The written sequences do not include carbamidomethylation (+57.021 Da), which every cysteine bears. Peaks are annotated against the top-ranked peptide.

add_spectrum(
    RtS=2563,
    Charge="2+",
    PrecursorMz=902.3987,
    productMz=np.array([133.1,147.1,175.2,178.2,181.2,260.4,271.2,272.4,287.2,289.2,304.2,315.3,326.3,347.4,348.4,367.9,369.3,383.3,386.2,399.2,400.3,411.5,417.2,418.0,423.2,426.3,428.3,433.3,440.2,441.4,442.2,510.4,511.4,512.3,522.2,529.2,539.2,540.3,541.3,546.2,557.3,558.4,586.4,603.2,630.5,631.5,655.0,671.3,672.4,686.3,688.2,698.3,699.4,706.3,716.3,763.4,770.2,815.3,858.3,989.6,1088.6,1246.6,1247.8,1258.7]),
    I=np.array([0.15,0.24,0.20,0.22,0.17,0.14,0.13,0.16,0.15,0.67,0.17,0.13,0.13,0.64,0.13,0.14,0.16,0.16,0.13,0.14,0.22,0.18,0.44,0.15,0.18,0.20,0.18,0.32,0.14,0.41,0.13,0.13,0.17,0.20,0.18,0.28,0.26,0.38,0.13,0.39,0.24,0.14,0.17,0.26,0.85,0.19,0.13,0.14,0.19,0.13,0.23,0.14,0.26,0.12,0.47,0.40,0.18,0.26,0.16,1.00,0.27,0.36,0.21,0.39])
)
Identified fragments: a1 = 133.1 | y1 = 175.2 | b2 = 289.2 | y2 = 304.2 | b3-H2O = 399.2 | b3-NH3 = 400.3 | b3 = 417.2 | y3 = 433.3 | b4-NH3 = 529.2 | b4 = 546.2 | b5 = 603.2 | b6-H2O = 698.3 | y6 = 706.3 | b6 = 716.3 | y7 = 763.4 | b7 = 815.3 | y9 = 989.6 | y10 = 1088.6 | y12 = 1258.7
Best match: CQQEGLVPEGSADEER
ID confidence: 99%
Elemental formula: C71H114N22O31S
Share of listed intensity explained: 40%
Bond coverage: 11 of 15
Protein: F-box only protein 2 (Fbxo2, Q80UW2)
Residues: 96-111
Order not fixed by the main ion series: C1-Q2, P8-E9, S11-D13

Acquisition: The sample is from Mus musculus. The peptides come from proteins digested with trypsin. Instrument: Orbitrap Fusion Lumos (fragmentation by HCD). Fragments were measured at unit resolution, so match them within 0.5 m/z.